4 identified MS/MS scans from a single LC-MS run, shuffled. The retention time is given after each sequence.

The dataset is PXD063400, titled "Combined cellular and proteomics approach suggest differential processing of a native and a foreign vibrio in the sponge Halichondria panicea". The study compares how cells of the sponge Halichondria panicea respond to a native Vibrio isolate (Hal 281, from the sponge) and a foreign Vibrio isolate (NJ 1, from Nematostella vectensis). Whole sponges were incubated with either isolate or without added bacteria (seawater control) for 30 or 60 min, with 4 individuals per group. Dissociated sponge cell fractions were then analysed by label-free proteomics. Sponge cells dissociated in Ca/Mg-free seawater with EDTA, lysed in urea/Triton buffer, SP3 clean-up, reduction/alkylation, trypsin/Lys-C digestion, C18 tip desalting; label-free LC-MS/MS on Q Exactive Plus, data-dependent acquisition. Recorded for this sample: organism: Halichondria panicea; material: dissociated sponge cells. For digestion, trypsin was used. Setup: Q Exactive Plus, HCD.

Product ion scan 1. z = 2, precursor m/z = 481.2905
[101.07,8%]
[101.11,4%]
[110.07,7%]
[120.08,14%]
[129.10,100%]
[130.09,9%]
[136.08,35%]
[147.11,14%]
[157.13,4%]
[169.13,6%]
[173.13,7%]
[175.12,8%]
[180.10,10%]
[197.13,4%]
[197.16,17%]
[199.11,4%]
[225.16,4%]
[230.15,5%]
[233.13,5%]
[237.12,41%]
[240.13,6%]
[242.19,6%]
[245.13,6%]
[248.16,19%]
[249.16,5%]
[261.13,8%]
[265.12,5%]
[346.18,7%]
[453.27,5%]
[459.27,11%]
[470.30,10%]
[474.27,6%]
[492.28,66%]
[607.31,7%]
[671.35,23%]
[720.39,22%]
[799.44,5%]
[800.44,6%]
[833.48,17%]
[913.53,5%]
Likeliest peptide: KIIDPFTK (99%)
Explained peaks:
a1	101.11
immonium F	120.08
y1-18	129.10
y1-17	130.09
y1	147.11
b2-17	225.16
y2-18	230.15
b2	242.19
y2	248.16
int. PFT	346.18
b4-17	453.27
b4	470.30
y4-18	474.27
y4	492.28
y5	607.31
y6	720.39
y7	833.48
Eluted at 33.1 min

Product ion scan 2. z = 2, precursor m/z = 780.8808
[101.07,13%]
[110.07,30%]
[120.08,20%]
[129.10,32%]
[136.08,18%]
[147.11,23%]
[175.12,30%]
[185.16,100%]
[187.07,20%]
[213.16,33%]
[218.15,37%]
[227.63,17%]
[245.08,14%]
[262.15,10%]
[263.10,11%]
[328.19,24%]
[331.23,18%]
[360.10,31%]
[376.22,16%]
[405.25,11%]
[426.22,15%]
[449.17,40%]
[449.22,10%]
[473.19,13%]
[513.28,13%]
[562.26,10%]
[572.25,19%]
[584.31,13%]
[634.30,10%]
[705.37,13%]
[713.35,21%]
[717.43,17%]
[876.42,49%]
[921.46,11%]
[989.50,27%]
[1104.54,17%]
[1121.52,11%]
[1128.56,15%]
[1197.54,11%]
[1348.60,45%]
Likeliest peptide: VIDEDIYEAHTGAK (99%)
Explained peaks:
immonium H	110.07
y1-18	129.10
immonium Y	136.08
y1	147.11
a2	185.16
b2	213.16
y2	218.15
int. DE	245.08
b3	328.19
int. DED	360.10
y4	376.22
int. IDED	473.19
y5	513.28
b5	572.25
y6	584.31
y7	713.35
y8	876.42
y9	989.50
y10	1104.54
y12	1348.60
Eluted at 33.2 min

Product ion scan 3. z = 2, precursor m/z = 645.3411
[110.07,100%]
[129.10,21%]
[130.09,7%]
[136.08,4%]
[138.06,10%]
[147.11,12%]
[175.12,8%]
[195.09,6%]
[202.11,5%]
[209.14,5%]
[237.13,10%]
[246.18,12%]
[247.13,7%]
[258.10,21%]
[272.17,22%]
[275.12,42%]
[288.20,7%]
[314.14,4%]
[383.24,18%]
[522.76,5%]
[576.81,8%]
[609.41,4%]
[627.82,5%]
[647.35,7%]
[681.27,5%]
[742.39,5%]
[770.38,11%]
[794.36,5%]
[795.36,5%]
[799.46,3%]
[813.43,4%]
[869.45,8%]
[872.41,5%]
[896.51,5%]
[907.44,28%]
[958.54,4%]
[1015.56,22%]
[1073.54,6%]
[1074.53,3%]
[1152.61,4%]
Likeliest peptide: HHGSFDIIHVK (99%)
Explained peaks:
immonium H	110.07
y1-18	129.10
y1-17	130.09
y1	147.11
int. HG	195.09
int. HV-28	209.14
int. HV	237.13
y2	246.18
a2	247.13
b2	275.12
b3-18	314.14
y3	383.24
b9(2+)	522.76
y10(2+)	576.81
y5	609.41
b6	681.27
b7	794.36
b7 isotope	795.36
b8	907.44
y8	958.54
y9	1015.56
y10	1152.61
Eluted at 25.8 min

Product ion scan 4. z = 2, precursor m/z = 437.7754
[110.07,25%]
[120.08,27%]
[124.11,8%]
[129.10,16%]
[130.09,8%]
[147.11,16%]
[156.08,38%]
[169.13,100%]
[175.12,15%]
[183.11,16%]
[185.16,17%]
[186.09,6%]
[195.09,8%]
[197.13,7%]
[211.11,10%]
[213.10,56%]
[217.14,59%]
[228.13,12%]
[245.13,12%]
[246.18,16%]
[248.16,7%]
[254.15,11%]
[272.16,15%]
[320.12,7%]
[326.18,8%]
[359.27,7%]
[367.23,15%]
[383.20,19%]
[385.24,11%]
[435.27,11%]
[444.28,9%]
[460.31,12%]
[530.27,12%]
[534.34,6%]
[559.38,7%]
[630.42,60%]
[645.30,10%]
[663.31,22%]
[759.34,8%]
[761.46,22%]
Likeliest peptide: LMAVTIVK (99%)
Explained peaks:
y1-18	129.10
y1-17	130.09
y1	147.11
a2	217.14
b2	245.13
y2	246.18
int. AVT-18	254.15
int. AVT	272.16
y3	359.27
int. AVTI	385.24
y4	460.31
y5	559.38
y6	630.42
y7	761.46
Eluted at 41.1 min